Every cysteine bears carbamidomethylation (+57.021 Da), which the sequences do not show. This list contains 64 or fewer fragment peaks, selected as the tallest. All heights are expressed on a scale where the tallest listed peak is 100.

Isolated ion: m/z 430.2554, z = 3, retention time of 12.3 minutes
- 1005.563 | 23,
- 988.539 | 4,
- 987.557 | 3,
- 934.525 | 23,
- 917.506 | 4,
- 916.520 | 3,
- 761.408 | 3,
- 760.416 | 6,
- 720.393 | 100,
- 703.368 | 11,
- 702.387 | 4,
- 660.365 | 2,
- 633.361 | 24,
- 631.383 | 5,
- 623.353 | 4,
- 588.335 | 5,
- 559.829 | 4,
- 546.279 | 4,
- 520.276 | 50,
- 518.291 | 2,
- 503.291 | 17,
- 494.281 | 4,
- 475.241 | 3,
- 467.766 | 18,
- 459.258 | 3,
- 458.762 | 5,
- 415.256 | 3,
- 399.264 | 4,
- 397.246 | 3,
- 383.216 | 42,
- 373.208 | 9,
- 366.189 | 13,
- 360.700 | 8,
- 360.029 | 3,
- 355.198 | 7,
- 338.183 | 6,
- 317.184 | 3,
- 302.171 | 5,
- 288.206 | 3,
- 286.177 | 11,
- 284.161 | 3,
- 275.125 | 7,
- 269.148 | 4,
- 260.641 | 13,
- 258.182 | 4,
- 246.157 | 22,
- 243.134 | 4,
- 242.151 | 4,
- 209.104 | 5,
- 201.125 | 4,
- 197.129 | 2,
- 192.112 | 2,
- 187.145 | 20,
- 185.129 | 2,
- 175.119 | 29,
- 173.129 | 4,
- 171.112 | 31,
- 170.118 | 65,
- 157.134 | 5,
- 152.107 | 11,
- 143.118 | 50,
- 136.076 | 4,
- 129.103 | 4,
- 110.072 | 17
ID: LGLAK[hydroxyisobutyryl]SIHHAR (strong)
Modifications: hydroxyisobutyrylation on K5
Monoisotopic mass: 1287.7412 Da
Protein: Small ribosomal subunit protein uS4 (Rps9, Q6ZWN5)
Protein positions: 117-127
Protein's organism: Mus musculus
Measured neutral mass: 1287.744 Da
Peak assignments:
y1 175.119
y2 246.157
y3 383.216
y3(2+) 192.112
y4 520.276
y4(2+) 260.641
y5 633.361
y5(2+) 317.184
y6 720.393
y6(2+) 360.700
y7 934.525
y7(2+) 467.766
y8 1005.563
y9(2+) 559.829
y10(2+) 588.335
b2 171.112
y3-NH3 366.189
y6-H2O 702.387
y6-NH3 703.368
y7-H2O 916.520
y7-NH3 917.506
y7-H2O(2+) 458.762
y7-NH3(2+) 459.258
y8-H2O 987.557
y8-NH3 988.539
y8-H2O(2+) 494.281
a2 143.118
internal-LA-CO 157.134
internal-SI-CO 173.129
internal-LA 185.129
internal-SI 201.125
internal-HA 209.104
internal-GLA 242.151
internal-AK[hydroxyisobutyryl]-CO 258.182
internal-HH 275.125
internal-K[hydroxyisobutyryl]S-H2O 284.161
internal-AK[hydroxyisobutyryl] 286.177
internal-K[hydroxyisobutyryl]S 302.171
internal-SIH 338.183
internal-AK[hydroxyisobutyryl]S-H2O 355.198
internal-AK[hydroxyisobutyryl]S 373.208
internal-K[hydroxyisobutyryl]SI-H2O 397.246
internal-LAK[hydroxyisobutyryl] 399.264
internal-K[hydroxyisobutyryl]SI 415.256
internal-SIHH 475.241
H immonium 110.072

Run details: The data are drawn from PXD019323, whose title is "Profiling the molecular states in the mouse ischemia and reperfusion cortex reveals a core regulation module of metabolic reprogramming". The specimen is from Mus musculus. The study examines how lactate accumulating during the ischemia stage of ischemic stroke affects brain injury through protein lysine lactylation. Label-free proteome and lactylproteome profiling compared mouse ischemic cortex from sham mice, mice after 6 h ischemia, and mice after 1.5 h ischemia plus 24 h reperfusion, with three replicates per group. The proteins underwent trypsin digestion. The spectra come from Q Exactive Plus, and fragmentation was by HCD.